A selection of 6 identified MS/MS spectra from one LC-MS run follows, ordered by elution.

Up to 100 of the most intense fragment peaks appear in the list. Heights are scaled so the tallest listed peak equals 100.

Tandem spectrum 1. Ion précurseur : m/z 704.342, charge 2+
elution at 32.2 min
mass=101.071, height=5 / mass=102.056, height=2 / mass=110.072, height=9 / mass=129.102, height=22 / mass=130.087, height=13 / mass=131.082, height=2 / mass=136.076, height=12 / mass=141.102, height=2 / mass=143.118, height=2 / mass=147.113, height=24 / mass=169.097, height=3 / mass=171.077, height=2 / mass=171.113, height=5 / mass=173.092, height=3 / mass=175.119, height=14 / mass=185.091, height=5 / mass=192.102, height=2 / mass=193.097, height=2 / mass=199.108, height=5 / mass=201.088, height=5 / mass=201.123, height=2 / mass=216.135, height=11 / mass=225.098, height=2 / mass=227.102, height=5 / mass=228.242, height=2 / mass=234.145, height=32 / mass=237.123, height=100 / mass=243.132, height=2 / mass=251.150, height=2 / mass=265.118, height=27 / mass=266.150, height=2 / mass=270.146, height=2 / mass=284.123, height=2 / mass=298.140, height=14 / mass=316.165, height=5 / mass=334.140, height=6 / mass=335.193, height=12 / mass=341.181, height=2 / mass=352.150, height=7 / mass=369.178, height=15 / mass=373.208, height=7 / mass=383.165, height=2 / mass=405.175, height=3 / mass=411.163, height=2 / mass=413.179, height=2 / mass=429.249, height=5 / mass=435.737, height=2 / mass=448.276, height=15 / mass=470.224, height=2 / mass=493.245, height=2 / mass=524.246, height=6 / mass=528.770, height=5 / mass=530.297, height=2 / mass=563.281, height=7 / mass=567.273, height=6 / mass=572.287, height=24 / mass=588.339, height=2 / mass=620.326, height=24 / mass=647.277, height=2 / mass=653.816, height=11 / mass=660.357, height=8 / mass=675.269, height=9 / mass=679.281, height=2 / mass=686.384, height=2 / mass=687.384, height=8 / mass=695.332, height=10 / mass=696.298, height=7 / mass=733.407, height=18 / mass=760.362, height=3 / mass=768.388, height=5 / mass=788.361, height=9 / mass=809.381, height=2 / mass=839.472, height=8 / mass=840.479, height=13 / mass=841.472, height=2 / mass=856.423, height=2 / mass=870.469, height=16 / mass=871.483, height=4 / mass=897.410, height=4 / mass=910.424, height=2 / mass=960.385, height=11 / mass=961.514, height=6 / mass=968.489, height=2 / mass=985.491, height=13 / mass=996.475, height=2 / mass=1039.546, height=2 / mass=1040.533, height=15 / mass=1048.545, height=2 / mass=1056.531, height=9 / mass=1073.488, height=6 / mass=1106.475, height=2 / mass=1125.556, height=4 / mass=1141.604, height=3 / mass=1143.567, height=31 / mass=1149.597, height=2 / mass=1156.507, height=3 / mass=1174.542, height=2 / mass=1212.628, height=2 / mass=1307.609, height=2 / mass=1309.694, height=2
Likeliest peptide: TYSADHLGDLTSK, confident
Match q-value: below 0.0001
Taxon: Myxococcus xanthus
Order not shown by the fragments: G8-D9
Matched peaks: [(110.072, "immonium H"), (129.102, "y_1-H2O"), (130.087, "y_1-NH3"), (136.076, "immonium Y"), (143.118, "internal LG-CO"), (147.113, "y_1"), (171.113, "internal LG"), (216.135, "y_2-H2O"), (234.145, "y_2"), (237.123, "a_2"), (251.150, "internal HL"), (265.118, "b_2"), (334.140, "b_3-H2O"), (335.193, "y_3"), (352.150, "b_3"), (405.175, "b_4-H2O"), (411.163, "internal SADH"), (435.737, "y_8 2+"), (448.276, "y_4"), (493.245, "y_9 2+"), (528.770, "y_10 2+"), (563.281, "y_11-H2O 2+"), (572.287, "y_11 2+"), (620.326, "y_6"), (647.277, "a_6"), (653.816, "y_12 2+"), (675.269, "b_6"), (695.332, "precursor-H2O 2+"), (733.407, "y_7"), (760.362, "a_7"), (788.361, "b_7"), (870.469, "y_8"), (985.491, "y_9"), (1056.531, "y_10"), (1073.488, "b_10"), (1125.556, "y_11-H2O"), (1143.567, "y_11"), (1174.542, "b_11")]

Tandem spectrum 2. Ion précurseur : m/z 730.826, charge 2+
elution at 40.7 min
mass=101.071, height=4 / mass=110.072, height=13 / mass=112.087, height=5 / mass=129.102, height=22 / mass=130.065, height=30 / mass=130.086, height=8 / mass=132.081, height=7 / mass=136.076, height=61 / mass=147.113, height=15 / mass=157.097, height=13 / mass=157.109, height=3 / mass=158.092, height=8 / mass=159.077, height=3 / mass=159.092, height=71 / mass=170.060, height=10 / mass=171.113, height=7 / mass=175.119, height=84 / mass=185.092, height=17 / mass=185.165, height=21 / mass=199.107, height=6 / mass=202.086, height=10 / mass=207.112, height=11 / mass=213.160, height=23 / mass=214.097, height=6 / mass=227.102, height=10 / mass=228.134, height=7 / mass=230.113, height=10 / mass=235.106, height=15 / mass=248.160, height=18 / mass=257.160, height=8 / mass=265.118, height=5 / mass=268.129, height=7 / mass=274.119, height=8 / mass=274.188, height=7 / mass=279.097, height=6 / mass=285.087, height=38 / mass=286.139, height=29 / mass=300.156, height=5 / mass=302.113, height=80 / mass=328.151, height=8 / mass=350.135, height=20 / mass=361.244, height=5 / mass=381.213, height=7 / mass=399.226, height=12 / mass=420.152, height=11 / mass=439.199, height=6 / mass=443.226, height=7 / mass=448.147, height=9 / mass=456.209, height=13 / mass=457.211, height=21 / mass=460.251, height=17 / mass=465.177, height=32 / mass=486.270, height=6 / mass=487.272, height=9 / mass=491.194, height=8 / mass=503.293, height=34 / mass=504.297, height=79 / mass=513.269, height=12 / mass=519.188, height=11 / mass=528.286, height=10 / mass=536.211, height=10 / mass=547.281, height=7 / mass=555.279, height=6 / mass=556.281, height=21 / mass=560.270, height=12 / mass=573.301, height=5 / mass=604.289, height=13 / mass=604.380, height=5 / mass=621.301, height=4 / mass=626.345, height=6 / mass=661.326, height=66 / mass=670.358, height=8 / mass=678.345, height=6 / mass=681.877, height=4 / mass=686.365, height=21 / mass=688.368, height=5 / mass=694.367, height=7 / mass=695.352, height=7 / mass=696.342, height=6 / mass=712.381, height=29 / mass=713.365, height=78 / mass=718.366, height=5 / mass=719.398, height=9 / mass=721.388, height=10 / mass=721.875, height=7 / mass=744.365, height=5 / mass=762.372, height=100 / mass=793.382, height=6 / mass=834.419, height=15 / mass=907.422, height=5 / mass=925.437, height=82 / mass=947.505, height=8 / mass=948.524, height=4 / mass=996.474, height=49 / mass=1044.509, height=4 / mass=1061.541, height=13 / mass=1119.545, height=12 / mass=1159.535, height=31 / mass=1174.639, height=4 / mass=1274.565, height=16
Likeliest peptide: WDYAYTGGSPTSR, confident
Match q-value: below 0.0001
Taxon: Myxococcus xanthus
Order not shown by the fragments: P10-S12
Matched peaks: [(112.087, "immonium R-NH3"), (136.076, "immonium Y"), (157.097, "internal SP-CO"), (157.109, "y_1-H2O"), (158.092, "y_1-NH3"), (159.077, "internal TG"), (159.092, "immonium W"), (171.113, "internal PT-CO"), (175.119, "y_1"), (185.092, "internal SP"), (199.107, "internal PT"), (207.112, "internal YA-CO"), (235.106, "internal YA"), (265.118, "internal YT"), (268.129, "internal SPT-H2O"), (274.119, "a_2"), (279.097, "internal DY"), (286.139, "internal SPT"), (302.113, "b_2"), (350.135, "internal DYA"), (443.226, "y_4-NH3"), (460.251, "y_4"), (465.177, "b_3"), (536.211, "b_4"), (547.281, "y_5"), (661.326, "y_7"), (744.365, "y_8-H2O"), (762.372, "y_8"), (907.422, "y_9-H2O"), (925.437, "y_9"), (996.474, "y_10"), (1159.535, "y_11"), (1274.565, "y_12")]

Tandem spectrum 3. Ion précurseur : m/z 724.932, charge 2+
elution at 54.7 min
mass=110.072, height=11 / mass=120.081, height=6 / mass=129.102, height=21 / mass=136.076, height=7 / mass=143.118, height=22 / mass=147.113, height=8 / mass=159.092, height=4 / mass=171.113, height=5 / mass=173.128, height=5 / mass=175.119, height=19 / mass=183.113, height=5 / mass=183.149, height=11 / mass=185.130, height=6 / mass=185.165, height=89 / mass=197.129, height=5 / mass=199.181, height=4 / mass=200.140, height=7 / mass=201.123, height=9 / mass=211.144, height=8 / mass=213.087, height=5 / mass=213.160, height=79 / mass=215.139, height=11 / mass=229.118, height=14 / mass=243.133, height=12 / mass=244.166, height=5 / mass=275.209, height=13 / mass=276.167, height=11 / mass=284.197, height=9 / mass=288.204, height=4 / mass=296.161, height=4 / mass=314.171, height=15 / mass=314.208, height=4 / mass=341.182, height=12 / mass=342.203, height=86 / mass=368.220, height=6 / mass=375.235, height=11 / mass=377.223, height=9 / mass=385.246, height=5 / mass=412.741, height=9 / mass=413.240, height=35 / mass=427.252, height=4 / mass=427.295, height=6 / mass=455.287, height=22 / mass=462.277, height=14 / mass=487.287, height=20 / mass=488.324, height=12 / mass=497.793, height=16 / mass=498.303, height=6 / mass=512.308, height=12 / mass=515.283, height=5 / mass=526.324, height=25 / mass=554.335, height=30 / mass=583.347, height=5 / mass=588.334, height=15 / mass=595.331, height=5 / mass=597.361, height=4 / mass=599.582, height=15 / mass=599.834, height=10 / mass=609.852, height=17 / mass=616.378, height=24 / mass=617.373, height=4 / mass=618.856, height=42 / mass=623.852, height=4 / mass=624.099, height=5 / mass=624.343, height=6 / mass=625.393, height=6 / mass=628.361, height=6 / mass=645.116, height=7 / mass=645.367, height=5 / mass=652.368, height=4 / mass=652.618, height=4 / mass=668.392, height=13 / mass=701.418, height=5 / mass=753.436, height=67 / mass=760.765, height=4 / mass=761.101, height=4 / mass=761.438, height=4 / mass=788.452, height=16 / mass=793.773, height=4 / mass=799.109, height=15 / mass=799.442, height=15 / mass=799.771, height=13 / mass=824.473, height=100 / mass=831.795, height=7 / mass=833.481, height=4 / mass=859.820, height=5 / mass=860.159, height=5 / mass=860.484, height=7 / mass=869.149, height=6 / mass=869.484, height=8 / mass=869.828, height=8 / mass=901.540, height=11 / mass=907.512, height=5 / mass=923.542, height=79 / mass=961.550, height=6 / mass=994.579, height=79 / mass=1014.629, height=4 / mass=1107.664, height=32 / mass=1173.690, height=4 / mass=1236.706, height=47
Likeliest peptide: IVELAVAHQIVTR, confident
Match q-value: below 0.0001
Taxon: Myxococcus xanthus
Order not shown by the fragments: none
Matched peaks: [(110.072, "immonium H"), (143.118, "internal AV-CO"), (171.113, "internal AV"), (173.128, "internal VT-CO"), (175.119, "y_1"), (183.113, "internal VT-H2O"), (185.130, "internal LA"), (185.165, "a_2"), (201.123, "internal VT"), (213.160, "b_2"), (215.139, "internal EL-CO"), (229.118, "internal VE"), (243.133, "internal EL"), (276.167, "y_2"), (284.197, "internal LAV"), (296.161, "internal ELA-H2O"), (314.171, "internal ELA"), (314.208, "a_3"), (342.203, "b_3"), (368.220, "y_6-H2O 2+"), (375.235, "y_3"), (377.223, "y_6 2+"), (412.741, "y_7 2+"), (413.240, "internal VELA"), (427.295, "a_4"), (455.287, "b_4"), (462.277, "y_8 2+"), (488.324, "y_4"), (497.793, "y_9 2+"), (526.324, "b_5"), (554.335, "y_10 2+"), (609.852, "y_11-H2O 2+"), (616.378, "y_5"), (618.856, "y_11 2+"), (625.393, "b_6"), (668.392, "y_12 2+"), (753.436, "y_6"), (824.473, "y_7"), (833.481, "b_8"), (923.542, "y_8"), (961.550, "b_9"), (994.579, "y_9"), (1107.664, "y_10"), (1173.690, "b_11"), (1236.706, "y_11")]

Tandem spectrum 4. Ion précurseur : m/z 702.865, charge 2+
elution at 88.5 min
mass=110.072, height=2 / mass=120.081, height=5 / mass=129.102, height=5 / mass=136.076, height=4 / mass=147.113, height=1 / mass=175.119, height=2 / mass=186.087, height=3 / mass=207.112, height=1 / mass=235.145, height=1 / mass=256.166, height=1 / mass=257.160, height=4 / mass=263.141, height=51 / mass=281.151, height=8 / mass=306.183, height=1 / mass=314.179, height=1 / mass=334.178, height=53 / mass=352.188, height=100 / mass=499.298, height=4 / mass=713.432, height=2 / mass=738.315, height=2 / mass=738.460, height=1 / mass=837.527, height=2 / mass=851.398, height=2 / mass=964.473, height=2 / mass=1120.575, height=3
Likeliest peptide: GAGVGVLLAEEMMK, fairly confident
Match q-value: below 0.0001
Taxon: Myxococcus xanthus
Order not shown by the fragments: G1-G3, G5-L7, A9-M13
Matched peaks: [(129.102, "y_1-H2O"), (147.113, "y_1"), (186.087, "b_3"), (738.315, "y_6"), (851.398, "y_7"), (1120.575, "y_10")]

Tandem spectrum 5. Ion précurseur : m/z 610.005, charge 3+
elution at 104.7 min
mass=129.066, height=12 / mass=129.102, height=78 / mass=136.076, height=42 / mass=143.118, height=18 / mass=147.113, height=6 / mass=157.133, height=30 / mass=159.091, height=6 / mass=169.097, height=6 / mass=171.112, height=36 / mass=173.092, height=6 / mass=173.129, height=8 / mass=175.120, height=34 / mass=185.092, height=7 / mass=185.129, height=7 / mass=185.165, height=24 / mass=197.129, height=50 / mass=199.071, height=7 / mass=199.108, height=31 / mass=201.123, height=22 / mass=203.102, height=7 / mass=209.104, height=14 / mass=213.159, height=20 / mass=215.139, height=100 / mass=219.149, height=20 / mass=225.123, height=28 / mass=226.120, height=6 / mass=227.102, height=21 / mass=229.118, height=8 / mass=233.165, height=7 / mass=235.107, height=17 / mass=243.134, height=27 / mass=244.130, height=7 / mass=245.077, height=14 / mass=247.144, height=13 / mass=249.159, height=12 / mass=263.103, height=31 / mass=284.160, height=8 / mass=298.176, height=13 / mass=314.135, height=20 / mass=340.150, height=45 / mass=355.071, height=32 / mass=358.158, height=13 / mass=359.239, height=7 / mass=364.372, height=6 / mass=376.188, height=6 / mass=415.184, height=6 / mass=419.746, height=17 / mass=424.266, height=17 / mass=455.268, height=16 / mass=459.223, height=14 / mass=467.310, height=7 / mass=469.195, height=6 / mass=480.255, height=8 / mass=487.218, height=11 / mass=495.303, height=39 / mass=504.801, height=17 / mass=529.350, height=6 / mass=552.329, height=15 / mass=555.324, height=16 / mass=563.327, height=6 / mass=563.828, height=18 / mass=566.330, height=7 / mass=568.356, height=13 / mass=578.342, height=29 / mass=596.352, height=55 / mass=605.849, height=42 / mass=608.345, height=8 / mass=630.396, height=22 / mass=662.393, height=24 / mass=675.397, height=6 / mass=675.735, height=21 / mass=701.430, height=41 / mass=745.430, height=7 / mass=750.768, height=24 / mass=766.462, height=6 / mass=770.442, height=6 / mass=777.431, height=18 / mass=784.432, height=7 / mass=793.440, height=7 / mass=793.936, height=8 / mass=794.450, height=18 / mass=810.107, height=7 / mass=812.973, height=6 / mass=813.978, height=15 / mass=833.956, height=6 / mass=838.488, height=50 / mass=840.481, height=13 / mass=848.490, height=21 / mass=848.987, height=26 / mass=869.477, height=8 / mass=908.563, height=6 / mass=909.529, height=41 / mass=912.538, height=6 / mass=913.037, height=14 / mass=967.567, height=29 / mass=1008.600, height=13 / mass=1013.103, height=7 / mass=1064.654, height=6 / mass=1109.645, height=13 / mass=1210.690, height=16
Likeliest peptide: EIDFLTTVAHATAVALR, confident
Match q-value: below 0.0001
Taxon: Myxococcus xanthus
Order not shown by the fragments: E1-I2, A13-V14, A15-L16
Matched peaks: [(175.120, "y_1"), (215.139, "a_2"), (225.123, "b_2-H2O"), (226.120, "internal ATA-H2O"), (243.134, "b_2"), (244.130, "internal ATA"), (340.150, "b_3-H2O"), (358.158, "b_3"), (359.239, "y_3"), (376.188, "internal IDF"), (419.746, "y_8 2+"), (455.268, "y_9 2+"), (487.218, "b_4-H2O"), (504.801, "y_10 2+"), (529.350, "y_5"), (555.324, "y_11 2+"), (605.849, "y_12 2+"), (630.396, "y_6"), (662.393, "y_13 2+"), (701.430, "y_7"), (784.432, "y_15-H2O 2+"), (793.440, "y_15 2+"), (793.936, "y_15 2+ M+1"), (838.488, "y_8"), (909.529, "y_9"), (1008.600, "y_10"), (1109.645, "y_11"), (1210.690, "y_12")]

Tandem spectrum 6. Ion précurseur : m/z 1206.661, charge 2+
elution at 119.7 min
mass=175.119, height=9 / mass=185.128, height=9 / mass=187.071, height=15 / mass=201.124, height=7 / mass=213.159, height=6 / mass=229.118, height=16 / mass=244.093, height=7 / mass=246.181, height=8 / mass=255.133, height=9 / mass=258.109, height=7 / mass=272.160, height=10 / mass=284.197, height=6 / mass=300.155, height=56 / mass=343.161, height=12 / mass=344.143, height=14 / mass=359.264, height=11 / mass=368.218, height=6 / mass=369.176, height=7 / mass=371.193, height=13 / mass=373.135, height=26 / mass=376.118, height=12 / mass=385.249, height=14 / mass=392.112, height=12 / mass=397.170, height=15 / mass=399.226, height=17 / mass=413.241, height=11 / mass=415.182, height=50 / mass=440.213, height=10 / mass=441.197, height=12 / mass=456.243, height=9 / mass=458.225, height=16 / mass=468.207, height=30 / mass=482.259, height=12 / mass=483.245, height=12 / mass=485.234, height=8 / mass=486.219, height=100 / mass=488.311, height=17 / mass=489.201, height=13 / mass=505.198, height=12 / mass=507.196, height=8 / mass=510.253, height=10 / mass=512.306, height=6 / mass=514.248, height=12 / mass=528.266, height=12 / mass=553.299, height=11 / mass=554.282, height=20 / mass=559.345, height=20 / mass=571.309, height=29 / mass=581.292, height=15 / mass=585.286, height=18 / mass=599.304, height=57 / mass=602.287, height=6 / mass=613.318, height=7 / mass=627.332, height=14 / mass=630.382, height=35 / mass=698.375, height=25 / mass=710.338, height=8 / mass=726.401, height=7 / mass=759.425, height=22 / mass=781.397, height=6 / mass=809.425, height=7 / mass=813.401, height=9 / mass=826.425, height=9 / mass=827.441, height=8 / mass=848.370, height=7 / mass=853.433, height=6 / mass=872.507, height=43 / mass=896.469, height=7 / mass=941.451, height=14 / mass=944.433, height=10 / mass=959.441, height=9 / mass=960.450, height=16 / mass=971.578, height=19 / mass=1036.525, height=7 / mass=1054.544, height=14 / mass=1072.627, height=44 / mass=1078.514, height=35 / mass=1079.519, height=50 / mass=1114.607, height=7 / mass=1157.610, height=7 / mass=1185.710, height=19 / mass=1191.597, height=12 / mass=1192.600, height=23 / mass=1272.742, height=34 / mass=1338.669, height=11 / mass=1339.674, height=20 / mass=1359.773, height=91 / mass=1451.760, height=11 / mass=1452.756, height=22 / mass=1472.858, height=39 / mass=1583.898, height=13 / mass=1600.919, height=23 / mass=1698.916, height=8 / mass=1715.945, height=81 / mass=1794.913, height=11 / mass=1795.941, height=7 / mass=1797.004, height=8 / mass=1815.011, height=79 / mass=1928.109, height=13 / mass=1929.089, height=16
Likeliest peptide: ADLNAIVDQLSSLTVLEAAELVK, confident
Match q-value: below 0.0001
Taxon: Myxococcus xanthus
Order not shown by the fragments: A1-D2, N4-A5, V22-K23
Matched peaks: [(185.128, "internal AI"), (187.071, "b_2"), (201.124, "internal LS"), (213.159, "internal IV"), (229.118, "internal DL"), (244.093, "internal DQ"), (246.181, "y_2"), (272.160, "a_3"), (284.197, "internal AIV"), (300.155, "b_3"), (343.161, "internal DLN"), (359.264, "y_3"), (397.170, "b_4-NH3"), (399.226, "internal AIVD"), (413.241, "internal VLEA"), (456.243, "internal IVDQ"), (468.207, "b_5-NH3"), (485.234, "b_5"), (488.311, "y_4"), (559.345, "y_5"), (581.292, "b_6-NH3"), (630.382, "y_6"), (759.425, "y_7"), (872.507, "y_8"), (971.578, "y_9"), (1036.525, "b_10-NH3"), (1072.627, "y_10"), (1185.710, "y_11"), (1272.742, "y_12"), (1359.773, "y_13"), (1472.858, "y_14"), (1583.898, "y_15-NH3"), (1600.919, "y_15"), (1698.916, "y_16-NH3"), (1715.945, "y_16"), (1797.004, "y_17-H2O"), (1815.011, "y_17"), (1928.109, "y_18")]

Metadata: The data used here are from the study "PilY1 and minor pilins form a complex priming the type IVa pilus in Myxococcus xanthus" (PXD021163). Species sampled: Myxococcus xanthus DK 1622. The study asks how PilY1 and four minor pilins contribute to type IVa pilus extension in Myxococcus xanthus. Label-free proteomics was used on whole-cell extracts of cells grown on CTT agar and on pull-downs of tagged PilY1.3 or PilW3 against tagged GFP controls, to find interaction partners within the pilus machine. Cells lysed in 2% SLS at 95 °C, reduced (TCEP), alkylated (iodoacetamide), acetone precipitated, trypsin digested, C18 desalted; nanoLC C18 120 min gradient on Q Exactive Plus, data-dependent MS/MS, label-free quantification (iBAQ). Experimental condition: strain: DK1622 derivative. Digestion of the proteins employed trypsin.